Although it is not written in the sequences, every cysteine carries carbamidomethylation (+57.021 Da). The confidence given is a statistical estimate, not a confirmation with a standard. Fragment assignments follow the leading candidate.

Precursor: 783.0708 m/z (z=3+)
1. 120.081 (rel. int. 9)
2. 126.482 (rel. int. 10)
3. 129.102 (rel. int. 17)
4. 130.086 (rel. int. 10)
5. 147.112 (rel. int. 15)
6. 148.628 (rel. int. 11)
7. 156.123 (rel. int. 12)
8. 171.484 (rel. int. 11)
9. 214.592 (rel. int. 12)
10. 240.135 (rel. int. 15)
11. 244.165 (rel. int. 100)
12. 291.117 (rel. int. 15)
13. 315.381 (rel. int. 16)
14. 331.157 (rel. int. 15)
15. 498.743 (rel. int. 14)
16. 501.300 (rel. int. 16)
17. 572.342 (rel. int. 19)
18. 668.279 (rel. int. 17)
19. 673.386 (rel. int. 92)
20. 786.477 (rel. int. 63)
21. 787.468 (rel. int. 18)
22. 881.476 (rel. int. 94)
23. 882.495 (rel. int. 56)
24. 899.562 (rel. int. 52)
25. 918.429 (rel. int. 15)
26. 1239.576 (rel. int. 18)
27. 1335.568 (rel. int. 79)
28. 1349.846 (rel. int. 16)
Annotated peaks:
147.112,y1
244.165,y2
501.300,y5
572.342,y6
673.386,y7
786.477,y8
899.562,y9
1335.568,b11
668.279,b11^2
129.102,y1-H2O
130.086,y1-NH3
240.135,b2-H2O
120.081,immonium F
Candidate sequences:
1) EKLDNFCQNADIIITATGVPK [90%]
Formula: C102H167N27O34S
Calculated monoisotopic mass: 2346.1889 Da
Mass error: +0.7 ppm
Explained intensity: 60%
Cleavages seen: 8 of 20
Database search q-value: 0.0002
Protein: methenyltetrahydrofolate cyclohydrolase (LOC113503426, A0A7E5WKH7)
Location: 237-257
Measured neutral mass: 2346.191 Da

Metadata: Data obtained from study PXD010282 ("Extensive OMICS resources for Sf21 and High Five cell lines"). Organisms in this study: Spodoptera frugiperda and Trichoplusia ni. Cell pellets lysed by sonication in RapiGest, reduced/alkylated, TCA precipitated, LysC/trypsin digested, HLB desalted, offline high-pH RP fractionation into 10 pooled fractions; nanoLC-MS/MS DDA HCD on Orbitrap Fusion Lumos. Protein cleavage by trypsin. Peaks come from MaxQuant's processed lists, in which most multiply charged fragments are given as 1+.